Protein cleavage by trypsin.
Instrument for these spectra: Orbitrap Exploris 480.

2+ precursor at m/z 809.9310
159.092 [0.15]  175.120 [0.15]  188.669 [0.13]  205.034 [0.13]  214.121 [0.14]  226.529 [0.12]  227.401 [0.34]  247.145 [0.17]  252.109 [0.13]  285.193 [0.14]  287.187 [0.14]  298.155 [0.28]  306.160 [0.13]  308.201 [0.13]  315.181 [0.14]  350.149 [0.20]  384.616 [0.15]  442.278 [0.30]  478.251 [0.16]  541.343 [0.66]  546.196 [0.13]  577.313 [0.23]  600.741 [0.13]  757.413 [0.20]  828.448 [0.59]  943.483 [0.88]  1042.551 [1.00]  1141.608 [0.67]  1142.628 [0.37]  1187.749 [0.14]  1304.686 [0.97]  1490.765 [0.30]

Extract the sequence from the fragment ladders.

The precursor, m/z 809.9310 with charge state 2+, has neutral mass 1617.847 Da.

y-ion series, C-terminus onward, starting at 19.018 (water plus a proton):
y1 175.120: +156.102 = R
y 442.278: +267.158 = a gap of unknown composition
y 541.343: +99.065 = V
y 757.413: +216.070 = possibly D + T, or E + S
y 828.448: +71.035 = A
y 943.483: +115.035 = D
y 1042.551: +99.068 = V
y 1141.608: +99.057 = V
y 1304.686: +163.078 = Y
y 1490.765: +186.079 = W
MH+ exceeds the last y ion by 128.09, corresponding to K

b series from the N-terminal end, starting value H+ (1.007):
b2 315.181: +314.174 = possibly K + W
b3 478.251: +163.070 = Y
b4 577.313: +99.062 = V

These steps get as far as KWYVVDA<216.070>V<267.158>R, leaving the gaps open.

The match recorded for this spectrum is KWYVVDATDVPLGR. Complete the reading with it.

TD accounts for the 216.070 gap (calc. 216.075).
PLG accounts for the 267.158 gap (calc. 267.158).
Whole peptide: calculated 1617.851 Da, measured 1617.847.

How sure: 0.99
Peak labels: 175.120: y1; 442.278: y4; 541.343: y5; 757.413: y7; 828.448: y8; 943.483: y9; 1042.551: y10; 1141.608: y11; 1304.686: y12; 1490.765: y13; 315.181: b2; 478.251: b3; 577.313: b4; 298.155: b2-NH3; 287.187: a2; 350.149: int. WY; 159.092: imm W